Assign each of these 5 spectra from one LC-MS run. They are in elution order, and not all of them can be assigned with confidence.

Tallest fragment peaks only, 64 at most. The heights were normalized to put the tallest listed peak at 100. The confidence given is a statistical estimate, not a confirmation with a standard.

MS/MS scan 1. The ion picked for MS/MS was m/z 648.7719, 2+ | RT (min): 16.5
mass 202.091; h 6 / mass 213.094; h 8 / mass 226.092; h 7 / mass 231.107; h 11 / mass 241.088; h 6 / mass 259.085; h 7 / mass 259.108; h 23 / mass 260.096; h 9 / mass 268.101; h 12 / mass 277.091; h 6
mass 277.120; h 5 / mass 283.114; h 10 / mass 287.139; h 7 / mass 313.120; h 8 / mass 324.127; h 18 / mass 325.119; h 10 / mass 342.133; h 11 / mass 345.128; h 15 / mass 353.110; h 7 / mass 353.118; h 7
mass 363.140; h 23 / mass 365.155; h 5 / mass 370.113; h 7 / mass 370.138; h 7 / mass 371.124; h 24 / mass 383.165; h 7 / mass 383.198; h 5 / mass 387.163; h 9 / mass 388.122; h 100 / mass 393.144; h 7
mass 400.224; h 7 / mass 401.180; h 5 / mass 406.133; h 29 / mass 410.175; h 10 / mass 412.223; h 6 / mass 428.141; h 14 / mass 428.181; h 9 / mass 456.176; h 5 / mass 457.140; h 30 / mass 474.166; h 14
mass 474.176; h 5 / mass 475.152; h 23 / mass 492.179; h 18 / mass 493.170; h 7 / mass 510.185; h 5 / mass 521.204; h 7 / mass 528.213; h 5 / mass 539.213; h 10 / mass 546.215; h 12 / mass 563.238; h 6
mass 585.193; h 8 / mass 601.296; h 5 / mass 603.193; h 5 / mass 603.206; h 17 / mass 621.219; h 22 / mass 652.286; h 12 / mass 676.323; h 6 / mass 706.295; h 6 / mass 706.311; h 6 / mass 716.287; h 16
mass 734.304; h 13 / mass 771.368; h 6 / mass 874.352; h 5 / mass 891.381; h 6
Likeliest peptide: EEM(ox)SQLTGQNSG (high)
Elemental formula: C49H81N15O24S
Peak annotations:
mass 202.091; h 6; ion unknown / mass 213.094; h 8; ion unknown / mass 226.092; h 7; ion unknown / mass 231.107; h 11; ion unknown / mass 241.088; h 6; ion unknown / mass 259.085; h 7; ion unknown / mass 259.108; h 23; ion y3-H2O / mass 260.096; h 9; ion unknown / mass 268.101; h 12; ion unknown / mass 277.091; h 6; ion unknown
mass 277.120; h 5; ion y3 / mass 283.114; h 10; ion unknown / mass 287.139; h 7; ion unknown / mass 313.120; h 8; ion unknown / mass 324.127; h 18; ion unknown / mass 325.119; h 10; ion unknown / mass 342.133; h 11; ion unknown / mass 345.128; h 15; ion unknown / mass 353.110; h 7; ion unknown / mass 353.118; h 7; ion unknown
mass 363.140; h 23; ion unknown / mass 365.155; h 5; ion unknown / mass 370.113; h 7; ion unknown / mass 370.138; h 7; ion unknown / mass 371.124; h 24; ion unknown / mass 383.165; h 7; ion unknown / mass 383.198; h 5; ion unknown / mass 387.163; h 9; ion y4-H2O / mass 388.122; h 100; ion b3-H2O / mass 393.144; h 7; ion unknown
mass 400.224; h 7; ion unknown / mass 401.180; h 5; ion int. TGQN / mass 406.133; h 29; ion b3 / mass 410.175; h 10; ion unknown / mass 412.223; h 6; ion unknown / mass 428.141; h 14; ion unknown / mass 428.181; h 9; ion unknown / mass 456.176; h 5; ion unknown / mass 457.140; h 30; ion unknown / mass 474.166; h 14; ion unknown
mass 474.176; h 5; ion unknown / mass 475.152; h 23; ion b4-H2O / mass 492.179; h 18; ion int. EM(ox)SQ / mass 493.170; h 7; ion unknown / mass 510.185; h 5; ion unknown / mass 521.204; h 7; ion unknown / mass 528.213; h 5; ion unknown / mass 539.213; h 10; ion unknown / mass 546.215; h 12; ion y6-NH3 / mass 563.238; h 6; ion y6
mass 585.193; h 8; ion unknown / mass 601.296; h 5; ion unknown / mass 603.193; h 5; ion unknown / mass 603.206; h 17; ion b5-H2O / mass 621.219; h 22; ion b5 / mass 652.286; h 12; ion unknown / mass 676.323; h 6; ion y7 / mass 706.295; h 6; ion unknown / mass 706.311; h 6; ion a6 / mass 716.287; h 16; ion b6-H2O
mass 734.304; h 13; ion b6 / mass 771.368; h 6; ion unknown / mass 874.352; h 5; ion b8-H2O / mass 891.381; h 6; ion unknown

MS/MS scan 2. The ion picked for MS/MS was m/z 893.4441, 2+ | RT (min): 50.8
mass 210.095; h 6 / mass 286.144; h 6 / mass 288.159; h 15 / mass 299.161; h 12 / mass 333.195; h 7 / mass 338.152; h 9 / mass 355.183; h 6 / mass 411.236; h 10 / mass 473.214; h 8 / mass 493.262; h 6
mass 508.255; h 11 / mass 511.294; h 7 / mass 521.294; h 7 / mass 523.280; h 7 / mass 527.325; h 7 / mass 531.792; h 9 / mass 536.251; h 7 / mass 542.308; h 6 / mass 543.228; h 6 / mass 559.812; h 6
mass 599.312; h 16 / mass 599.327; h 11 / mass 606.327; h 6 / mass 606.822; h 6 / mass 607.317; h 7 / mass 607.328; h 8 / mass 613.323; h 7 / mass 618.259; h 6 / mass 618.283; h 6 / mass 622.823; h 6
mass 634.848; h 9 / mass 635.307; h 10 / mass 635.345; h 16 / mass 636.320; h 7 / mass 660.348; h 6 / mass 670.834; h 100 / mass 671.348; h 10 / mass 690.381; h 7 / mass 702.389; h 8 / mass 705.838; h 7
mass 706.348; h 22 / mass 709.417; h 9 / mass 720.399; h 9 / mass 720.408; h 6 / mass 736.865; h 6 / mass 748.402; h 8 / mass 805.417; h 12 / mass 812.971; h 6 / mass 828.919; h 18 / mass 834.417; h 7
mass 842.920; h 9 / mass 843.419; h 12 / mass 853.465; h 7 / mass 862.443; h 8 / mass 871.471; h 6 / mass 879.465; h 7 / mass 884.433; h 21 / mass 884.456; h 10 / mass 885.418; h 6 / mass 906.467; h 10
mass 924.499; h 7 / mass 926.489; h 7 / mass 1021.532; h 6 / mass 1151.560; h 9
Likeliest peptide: ESRYVLTGRYDSAPAT (very high)
Elemental formula: C77H120N22O27
Peak annotations:
mass 210.095; h 6; ion unknown / mass 286.144; h 6; ion unknown / mass 288.159; h 15; ion y3 / mass 299.161; h 12; ion unknown / mass 333.195; h 7; ion unknown / mass 338.152; h 9; ion unknown / mass 355.183; h 6; ion unknown / mass 411.236; h 10; ion unknown / mass 473.214; h 8; ion unknown / mass 493.262; h 6; ion unknown
mass 508.255; h 11; ion a4 / mass 511.294; h 7; ion unknown / mass 521.294; h 7; ion unknown / mass 523.280; h 7; ion b9-NH3²⁺ / mass 527.325; h 7; ion unknown / mass 531.792; h 9; ion b9²⁺ / mass 536.251; h 7; ion b4 / mass 542.308; h 6; ion unknown / mass 543.228; h 6; ion unknown / mass 559.812; h 6; ion unknown
mass 599.312; h 16; ion unknown / mass 599.327; h 11; ion unknown / mass 606.327; h 6; ion unknown / mass 606.822; h 6; ion unknown / mass 607.317; h 7; ion a5 / mass 607.328; h 8; ion unknown / mass 613.323; h 7; ion b10²⁺ / mass 618.259; h 6; ion unknown / mass 618.283; h 6; ion b5-NH3 / mass 622.823; h 6; ion unknown
mass 634.848; h 9; ion unknown / mass 635.307; h 10; ion b5 / mass 635.345; h 16; ion unknown / mass 636.320; h 7; ion unknown / mass 660.348; h 6; ion unknown / mass 670.834; h 100; ion b11²⁺ / mass 671.348; h 10; ion unknown / mass 690.381; h 7; ion unknown / mass 702.389; h 8; ion unknown / mass 705.838; h 7; ion b12-NH3²⁺
mass 706.348; h 22; ion unknown / mass 709.417; h 9; ion unknown / mass 720.399; h 9; ion unknown / mass 720.408; h 6; ion a6 / mass 736.865; h 6; ion unknown / mass 748.402; h 8; ion b6 / mass 805.417; h 12; ion unknown / mass 812.971; h 6; ion unknown / mass 828.919; h 18; ion y15²⁺ / mass 834.417; h 7; ion unknown
mass 842.920; h 9; ion unknown / mass 843.419; h 12; ion unknown / mass 853.465; h 7; ion unknown / mass 862.443; h 8; ion unknown / mass 871.471; h 6; ion unknown / mass 879.465; h 7; ion unknown / mass 884.433; h 21; ion parent-H2O²⁺ / mass 884.456; h 10; ion unknown / mass 885.418; h 6; ion unknown / mass 906.467; h 10; ion b8
mass 924.499; h 7; ion unknown / mass 926.489; h 7; ion unknown / mass 1021.532; h 6; ion unknown / mass 1151.560; h 9; ion y11

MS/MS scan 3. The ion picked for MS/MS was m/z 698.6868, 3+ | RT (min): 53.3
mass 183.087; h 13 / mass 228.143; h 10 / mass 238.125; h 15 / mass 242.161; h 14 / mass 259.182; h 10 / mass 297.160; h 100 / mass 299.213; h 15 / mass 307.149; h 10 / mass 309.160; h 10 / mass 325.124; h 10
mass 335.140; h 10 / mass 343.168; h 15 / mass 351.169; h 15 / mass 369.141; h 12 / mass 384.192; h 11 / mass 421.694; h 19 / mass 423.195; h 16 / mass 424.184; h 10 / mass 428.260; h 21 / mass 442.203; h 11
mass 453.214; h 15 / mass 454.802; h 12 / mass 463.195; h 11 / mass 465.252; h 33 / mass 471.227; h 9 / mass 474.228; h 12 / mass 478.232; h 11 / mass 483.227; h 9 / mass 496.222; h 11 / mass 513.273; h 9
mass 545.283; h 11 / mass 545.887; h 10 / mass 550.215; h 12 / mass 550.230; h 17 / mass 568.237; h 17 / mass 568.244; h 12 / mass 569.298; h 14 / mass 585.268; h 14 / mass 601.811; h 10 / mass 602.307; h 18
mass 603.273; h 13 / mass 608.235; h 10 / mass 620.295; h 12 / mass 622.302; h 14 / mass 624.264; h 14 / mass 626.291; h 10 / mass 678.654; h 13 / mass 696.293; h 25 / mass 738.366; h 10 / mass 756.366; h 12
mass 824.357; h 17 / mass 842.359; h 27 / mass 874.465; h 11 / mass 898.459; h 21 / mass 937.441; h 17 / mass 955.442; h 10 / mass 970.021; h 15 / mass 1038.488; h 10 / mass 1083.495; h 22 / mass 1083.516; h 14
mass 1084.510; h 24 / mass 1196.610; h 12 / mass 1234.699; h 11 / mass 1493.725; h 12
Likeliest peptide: EAGPSGSQQLQIPAQPASSLGA (low)
Peak annotations:
mass 183.087; h 13; ion unknown / mass 228.143; h 10; ion unknown / mass 238.125; h 15; ion unknown / mass 242.161; h 14; ion unknown / mass 259.182; h 10; ion unknown / mass 297.160; h 100; ion unknown / mass 299.213; h 15; ion unknown / mass 307.149; h 10; ion unknown / mass 309.160; h 10; ion unknown / mass 325.124; h 10; ion unknown
mass 335.140; h 10; ion unknown / mass 343.168; h 15; ion unknown / mass 351.169; h 15; ion unknown / mass 369.141; h 12; ion unknown / mass 384.192; h 11; ion unknown / mass 421.694; h 19; ion unknown / mass 423.195; h 16; ion unknown / mass 424.184; h 10; ion b5-H2O / mass 428.260; h 21; ion unknown / mass 442.203; h 11; ion unknown
mass 453.214; h 15; ion unknown / mass 454.802; h 12; ion unknown / mass 463.195; h 11; ion unknown / mass 465.252; h 33; ion unknown / mass 471.227; h 9; ion unknown / mass 474.228; h 12; ion unknown / mass 478.232; h 11; ion unknown / mass 483.227; h 9; ion unknown / mass 496.222; h 11; ion unknown / mass 513.273; h 9; ion unknown
mass 545.283; h 11; ion unknown / mass 545.887; h 10; ion unknown / mass 550.215; h 12; ion unknown / mass 550.230; h 17; ion unknown / mass 568.237; h 17; ion b7-H2O / mass 568.244; h 12; ion unknown / mass 569.298; h 14; ion unknown / mass 585.268; h 14; ion unknown / mass 601.811; h 10; ion unknown / mass 602.307; h 18; ion y7
mass 603.273; h 13; ion unknown / mass 608.235; h 10; ion unknown / mass 620.295; h 12; ion unknown / mass 622.302; h 14; ion unknown / mass 624.264; h 14; ion unknown / mass 626.291; h 10; ion unknown / mass 678.654; h 13; ion unknown / mass 696.293; h 25; ion b8-H2O / mass 738.366; h 10; ion unknown / mass 756.366; h 12; ion unknown
mass 824.357; h 17; ion b9-H2O / mass 842.359; h 27; ion b9 / mass 874.465; h 11; ion unknown / mass 898.459; h 21; ion y10 / mass 937.441; h 17; ion b10-H2O / mass 955.442; h 10; ion b10 / mass 970.021; h 15; ion unknown / mass 1038.488; h 10; ion unknown / mass 1083.495; h 22; ion unknown / mass 1083.516; h 14; ion b11
mass 1084.510; h 24; ion unknown / mass 1196.610; h 12; ion b12 / mass 1234.699; h 11; ion y13-H2O / mass 1493.725; h 12; ion unknown

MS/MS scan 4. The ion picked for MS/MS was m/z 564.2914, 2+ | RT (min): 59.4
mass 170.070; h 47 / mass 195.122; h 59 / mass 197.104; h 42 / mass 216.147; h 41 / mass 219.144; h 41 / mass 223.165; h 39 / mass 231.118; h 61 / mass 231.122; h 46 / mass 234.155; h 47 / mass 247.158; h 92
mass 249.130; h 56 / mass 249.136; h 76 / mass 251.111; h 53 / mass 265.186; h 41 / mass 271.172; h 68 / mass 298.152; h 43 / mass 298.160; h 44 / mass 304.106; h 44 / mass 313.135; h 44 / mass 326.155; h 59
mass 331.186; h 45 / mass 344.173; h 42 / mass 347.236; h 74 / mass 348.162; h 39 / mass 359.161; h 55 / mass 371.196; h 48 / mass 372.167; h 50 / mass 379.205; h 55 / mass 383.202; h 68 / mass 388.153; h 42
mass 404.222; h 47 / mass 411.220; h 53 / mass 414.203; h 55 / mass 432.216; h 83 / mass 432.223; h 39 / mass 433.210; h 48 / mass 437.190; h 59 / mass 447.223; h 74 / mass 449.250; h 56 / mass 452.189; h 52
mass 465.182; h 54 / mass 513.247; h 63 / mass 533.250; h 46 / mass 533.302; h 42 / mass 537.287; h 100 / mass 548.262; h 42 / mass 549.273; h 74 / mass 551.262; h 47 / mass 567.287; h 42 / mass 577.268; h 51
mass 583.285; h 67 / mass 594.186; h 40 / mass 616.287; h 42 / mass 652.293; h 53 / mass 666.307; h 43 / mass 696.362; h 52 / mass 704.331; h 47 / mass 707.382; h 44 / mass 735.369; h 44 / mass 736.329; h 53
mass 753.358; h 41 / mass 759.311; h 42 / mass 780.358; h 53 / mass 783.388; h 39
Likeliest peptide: no confident match

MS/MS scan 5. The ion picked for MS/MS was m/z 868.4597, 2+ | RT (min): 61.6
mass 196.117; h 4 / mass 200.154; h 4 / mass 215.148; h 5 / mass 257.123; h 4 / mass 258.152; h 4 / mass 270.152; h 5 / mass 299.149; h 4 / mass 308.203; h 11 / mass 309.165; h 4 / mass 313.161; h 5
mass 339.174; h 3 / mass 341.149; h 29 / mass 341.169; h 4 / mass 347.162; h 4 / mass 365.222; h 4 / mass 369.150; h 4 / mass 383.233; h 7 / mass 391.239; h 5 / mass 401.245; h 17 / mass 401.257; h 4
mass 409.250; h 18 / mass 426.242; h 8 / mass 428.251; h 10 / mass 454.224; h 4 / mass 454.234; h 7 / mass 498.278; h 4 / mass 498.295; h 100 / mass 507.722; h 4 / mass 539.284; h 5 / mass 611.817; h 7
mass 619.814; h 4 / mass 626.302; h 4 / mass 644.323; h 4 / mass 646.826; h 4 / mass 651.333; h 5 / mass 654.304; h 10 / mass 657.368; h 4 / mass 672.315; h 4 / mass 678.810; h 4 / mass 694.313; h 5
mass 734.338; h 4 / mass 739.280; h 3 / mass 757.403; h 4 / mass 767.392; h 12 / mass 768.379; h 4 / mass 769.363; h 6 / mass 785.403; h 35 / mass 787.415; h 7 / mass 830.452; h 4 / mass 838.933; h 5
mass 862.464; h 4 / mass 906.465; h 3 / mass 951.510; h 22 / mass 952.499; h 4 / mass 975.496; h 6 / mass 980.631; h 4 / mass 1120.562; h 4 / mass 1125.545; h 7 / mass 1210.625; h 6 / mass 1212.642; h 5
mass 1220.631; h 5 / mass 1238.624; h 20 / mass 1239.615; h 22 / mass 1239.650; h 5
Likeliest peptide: EVEKDAIPENLPPLTA (high)
Elemental formula: C77H126N18O27
Peak annotations:
mass 196.117; h 4; ion unknown / mass 200.154; h 4; ion unknown / mass 215.148; h 5; ion unknown / mass 257.123; h 4; ion unknown / mass 258.152; h 4; ion unknown / mass 270.152; h 5; ion unknown / mass 299.149; h 4; ion unknown / mass 308.203; h 11; ion unknown / mass 309.165; h 4; ion unknown / mass 313.161; h 5; ion unknown
mass 339.174; h 3; ion unknown / mass 341.149; h 29; ion unknown / mass 341.169; h 4; ion unknown / mass 347.162; h 4; ion unknown / mass 365.222; h 4; ion unknown / mass 369.150; h 4; ion unknown / mass 383.233; h 7; ion y4-H2O / mass 391.239; h 5; ion unknown / mass 401.245; h 17; ion y4 / mass 401.257; h 4; ion unknown
mass 409.250; h 18; ion unknown / mass 426.242; h 8; ion unknown / mass 428.251; h 10; ion int. KDAI / mass 454.224; h 4; ion unknown / mass 454.234; h 7; ion unknown / mass 498.278; h 4; ion unknown / mass 498.295; h 100; ion y5 / mass 507.722; h 4; ion unknown / mass 539.284; h 5; ion unknown / mass 611.817; h 7; ion unknown
mass 619.814; h 4; ion b11²⁺ / mass 626.302; h 4; ion unknown / mass 644.323; h 4; ion a6 / mass 646.826; h 4; ion unknown / mass 651.333; h 5; ion unknown / mass 654.304; h 10; ion b6-H2O / mass 657.368; h 4; ion unknown / mass 672.315; h 4; ion b6 / mass 678.810; h 4; ion unknown / mass 694.313; h 5; ion unknown
mass 734.338; h 4; ion unknown / mass 739.280; h 3; ion unknown / mass 757.403; h 4; ion a7 / mass 767.392; h 12; ion b7-H2O / mass 768.379; h 4; ion b7-NH3 / mass 769.363; h 6; ion unknown / mass 785.403; h 35; ion b7 / mass 787.415; h 7; ion unknown / mass 830.452; h 4; ion unknown / mass 838.933; h 5; ion unknown
mass 862.464; h 4; ion unknown / mass 906.465; h 3; ion unknown / mass 951.510; h 22; ion y9 / mass 952.499; h 4; ion unknown / mass 975.496; h 6; ion unknown / mass 980.631; h 4; ion unknown / mass 1120.562; h 4; ion unknown / mass 1125.545; h 7; ion b10 / mass 1210.625; h 6; ion a11 / mass 1212.642; h 5; ion unknown
mass 1220.631; h 5; ion b11-H2O / mass 1238.624; h 20; ion b11 / mass 1239.615; h 22; ion unknown / mass 1239.650; h 5; ion unknown

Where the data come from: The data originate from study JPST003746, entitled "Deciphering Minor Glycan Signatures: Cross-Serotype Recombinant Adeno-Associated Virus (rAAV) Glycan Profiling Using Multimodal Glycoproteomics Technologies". The study profiles minor glycan signatures in recombinant adeno-associated virus preparations across serotypes using lectin microarrays and LC-MS/MS glycoproteomics. Runs compare Urtica dioica lectin (UDA) single-step protein-level enrichment with UDA protein/glycopeptide dual enrichment around Asp-N digestion, on vectors of different serotypes including empty capsids. rAAV preparations enriched with Urtica dioica lectin at protein level, optionally Asp-N digested and glycopeptides re-enriched with UDA; LC-MS/MS on timsTOF fleX for glycopeptide identification. Recorded for this sample: organism: adeno-associated virus (recombinant vector); strain: AAV serotype 5; material: purified recombinant AAV vector preparation. Protease for the digest: Asp-N. Instrument: timsTOF fleX MALDI-2.